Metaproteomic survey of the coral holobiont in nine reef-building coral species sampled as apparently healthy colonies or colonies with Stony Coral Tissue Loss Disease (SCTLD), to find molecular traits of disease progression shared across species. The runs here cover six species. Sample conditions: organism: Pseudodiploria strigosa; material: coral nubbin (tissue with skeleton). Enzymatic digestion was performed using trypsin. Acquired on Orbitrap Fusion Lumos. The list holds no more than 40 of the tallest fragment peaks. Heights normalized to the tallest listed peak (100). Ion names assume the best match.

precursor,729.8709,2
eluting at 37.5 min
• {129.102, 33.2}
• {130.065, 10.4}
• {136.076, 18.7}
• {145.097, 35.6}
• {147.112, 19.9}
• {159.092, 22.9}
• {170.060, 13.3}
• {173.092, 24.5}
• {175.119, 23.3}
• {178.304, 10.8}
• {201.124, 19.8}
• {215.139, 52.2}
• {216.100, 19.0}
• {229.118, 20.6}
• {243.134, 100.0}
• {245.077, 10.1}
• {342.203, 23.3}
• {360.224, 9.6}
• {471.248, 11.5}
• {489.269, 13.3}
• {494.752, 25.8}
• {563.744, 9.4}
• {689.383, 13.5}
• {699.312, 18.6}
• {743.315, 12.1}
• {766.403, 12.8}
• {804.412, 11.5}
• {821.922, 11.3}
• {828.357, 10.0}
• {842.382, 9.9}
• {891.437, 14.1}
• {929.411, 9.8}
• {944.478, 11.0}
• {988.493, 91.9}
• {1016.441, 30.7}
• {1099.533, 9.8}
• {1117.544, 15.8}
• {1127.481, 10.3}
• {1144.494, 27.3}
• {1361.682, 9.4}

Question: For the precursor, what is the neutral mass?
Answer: M = (m/z − 1.00728) × 2 = 1457.727 Da.

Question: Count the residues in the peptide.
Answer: Peptide length = 13 residues.

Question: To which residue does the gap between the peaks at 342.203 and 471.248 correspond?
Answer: Observed 129.045, residue mass 129.043, matched to glutamate (E).

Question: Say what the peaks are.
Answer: b2 at 243.134 | y9 at 988.493 | a2 at 215.139 | y1-H2O at 129.102 | y9++ at 494.752 | b3 at 342.203 | EV internal at 229.118 | y1 at 147.112 | SI internal at 201.124 | y10 at 1117.544 | y8 at 891.437 | y6 at 689.383 | y4 at 489.269 | b4 at 471.248 | y7 at 804.412 | b10 at 1099.533 | y3 at 360.224

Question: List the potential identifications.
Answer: LEVEPSDSIENVK
How sure: 0.99

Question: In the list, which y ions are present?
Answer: y1, y3, y4, y6, y7, y8, y9 and y10.

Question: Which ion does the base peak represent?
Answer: Identity of m/z 243.134: b2 - the first 2 residues (LE), charge 1+.

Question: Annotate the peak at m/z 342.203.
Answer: The peak at m/z 342.203 is b3: the first 3 residues (LEV), charge 1+.

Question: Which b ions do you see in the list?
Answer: b2, b3, b4 and b10.